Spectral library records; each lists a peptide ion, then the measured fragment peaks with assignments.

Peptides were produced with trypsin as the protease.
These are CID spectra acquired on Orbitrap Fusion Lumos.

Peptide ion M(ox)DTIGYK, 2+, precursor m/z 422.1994
147.113 12 y1
199.071 16 b2-CH4SO
245.059 11 b2-H2O
263.069 66 b2
310.176 23 y2
340.150 61
346.106 11 b3-H2O
358.666 21
364.117 26 b3
367.198 227 y3
367.672 15
368.145 28
371.673 14
375.657 25
376.185 11
380.679 32
381.195 83
390.200 999 precursor-CH4SO²⁺
390.676 54
404.681 18
413.194 275 precursor-H2O²⁺
413.686 263 precursor-NH3²⁺
459.190 25 b4-H2O
477.201 12 b4
480.281 52 y4
563.318 38 y5-H2O
581.329 115 y5
679.274 21 b6-H2O
696.355 62 y6
697.286 22 b6
Confidence: 99%